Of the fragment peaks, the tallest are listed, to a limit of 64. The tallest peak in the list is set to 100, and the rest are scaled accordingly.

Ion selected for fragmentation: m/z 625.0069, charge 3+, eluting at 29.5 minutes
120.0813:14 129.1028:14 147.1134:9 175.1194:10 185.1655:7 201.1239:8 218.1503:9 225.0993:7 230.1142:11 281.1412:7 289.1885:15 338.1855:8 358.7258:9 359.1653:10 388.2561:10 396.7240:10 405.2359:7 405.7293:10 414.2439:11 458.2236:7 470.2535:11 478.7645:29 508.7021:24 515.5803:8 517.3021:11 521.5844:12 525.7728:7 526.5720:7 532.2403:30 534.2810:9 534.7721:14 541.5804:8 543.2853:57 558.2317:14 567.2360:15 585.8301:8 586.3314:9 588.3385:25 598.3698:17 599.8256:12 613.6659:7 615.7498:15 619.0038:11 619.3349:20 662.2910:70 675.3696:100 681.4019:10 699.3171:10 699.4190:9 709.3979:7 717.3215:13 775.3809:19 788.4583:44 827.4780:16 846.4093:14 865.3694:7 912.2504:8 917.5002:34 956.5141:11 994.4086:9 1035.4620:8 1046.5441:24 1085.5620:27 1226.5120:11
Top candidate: KRLAETQEEISAEVAAK
Posterior probability: 99%
Close rivals: none found
PTMs: none
Matched intensity: 59%
Cleavages seen: 12 of 16
Source protein: Putative RNA-binding protein Luc7-like 2 (LUC7L2, Q9Y383)
Position in protein: 106-122
Protein's organism: Homo sapiens
Order not shown by the fragments: K1-E5
Assigned peaks:
120.0813 14 unknown
129.1028 14 y1-H2O
147.1134 9 y1
175.1194 10 unknown
185.1655 7 unknown
201.1239 8 y2-NH3
218.1503 9 y2
225.0993 7 unknown
230.1142 11 TQ internal
281.1412 7 unknown
289.1885 15 y3
338.1855 8 y7++
358.7258 9 unknown
359.1653 10 unknown
388.2561 10 y4
396.7240 10 unknown
405.2359 7 b7-H2O++
405.7293 10 b7-NH3++
414.2439 11 b7++
458.2236 7 unknown
470.2535 11 b8-NH3++
478.7645 29 b8++
508.7021 24 unknown
515.5803 8 unknown
517.3021 11 y5
521.5844 12 unknown
525.7728 7 unknown
526.5720 7 unknown
532.2403 30 unknown
534.2810 9 b9-H2O++
534.7721 14 b9-NH3++
541.5804 8 unknown
543.2853 57 b9++
558.2317 14 unknown
567.2360 15 unknown
585.8301 8 unknown
586.3314 9 unknown
588.3385 25 y6
598.3698 17 b5
599.8256 12 b10++
613.6659 7 unknown
615.7498 15 unknown
619.0038 11 p-H2O+++
619.3349 20 p-NH3+++
662.2910 70 unknown
675.3696 100 y7
681.4019 10 b6-H2O
699.3171 10 unknown
699.4190 9 b6
709.3979 7 unknown
717.3215 13 unknown
775.3809 19 unknown
788.4583 44 y8
827.4780 16 b7
846.4093 14 unknown
865.3694 7 unknown
912.2504 8 unknown
917.5002 34 y9
956.5141 11 b8
994.4086 9 unknown
1035.4620 8 unknown
1046.5441 24 y10
1085.5620 27 b9
1226.5120 11 unknown

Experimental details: The sample derives from Homo sapiens. Proteins were subjected to digestion with trypsin. The fragments were produced by HCD.